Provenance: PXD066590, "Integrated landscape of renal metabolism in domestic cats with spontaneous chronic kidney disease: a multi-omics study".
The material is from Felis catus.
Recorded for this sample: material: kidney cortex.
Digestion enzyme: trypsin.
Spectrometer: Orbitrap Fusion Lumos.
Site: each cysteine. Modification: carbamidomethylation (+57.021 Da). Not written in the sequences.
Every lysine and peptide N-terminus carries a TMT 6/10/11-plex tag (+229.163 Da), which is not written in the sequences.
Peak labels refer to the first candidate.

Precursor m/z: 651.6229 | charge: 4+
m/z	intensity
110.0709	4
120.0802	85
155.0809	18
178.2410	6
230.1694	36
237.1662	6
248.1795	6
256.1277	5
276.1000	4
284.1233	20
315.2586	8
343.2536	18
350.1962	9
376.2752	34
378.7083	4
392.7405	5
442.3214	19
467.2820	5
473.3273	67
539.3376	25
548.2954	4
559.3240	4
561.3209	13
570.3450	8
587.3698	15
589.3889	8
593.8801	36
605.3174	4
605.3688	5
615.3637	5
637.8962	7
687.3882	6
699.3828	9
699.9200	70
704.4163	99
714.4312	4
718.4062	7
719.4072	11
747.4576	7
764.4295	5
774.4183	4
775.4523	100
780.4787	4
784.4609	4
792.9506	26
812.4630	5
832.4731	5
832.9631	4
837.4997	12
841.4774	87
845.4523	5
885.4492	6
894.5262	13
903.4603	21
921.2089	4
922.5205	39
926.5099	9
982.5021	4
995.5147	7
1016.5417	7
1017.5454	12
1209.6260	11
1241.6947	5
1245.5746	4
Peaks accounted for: 120.08 is imm. F, 155.08 is int PG, 230.17 is tag ion, 237.17 is y2^2, 284.12 is int PGE, 315.26 is a1, 343.25 is b1, 376.28 is y1, 442.32 is b2, 473.33 is y2, 561.32 is y11^3, 570.35 is y3-NH3, 587.37 is y3, 589.39 is b3, 593.88 is y6^2, 699.38 is int EPDK, 699.92 is y8^2, 704.42 is b4, 714.43 is int KELN, 747.46 is a5, 775.45 is b5, 792.95 is y10^2, 812.46 is y5-NH3, 832.47 is y11-H2O^2, 832.96 is y11-NH3^2, 841.48 is y11^2, 894.53 is a6, 922.52 is b6, 926.51 is int PDKELN
Peptide: IVFDAFPGEPDKELNPK
Assignment confidence: high, 99%
Modifications: only the fixed ones | Elemental formula: C113[13C]12H194N23[15N]3O33 | Calculated mass: 2602.4615 Da | Matched intensity: 78% | Bond coverage: 12 of 16 | Taxon: Felis catus | Precursor neutral mass: 2602.462 Da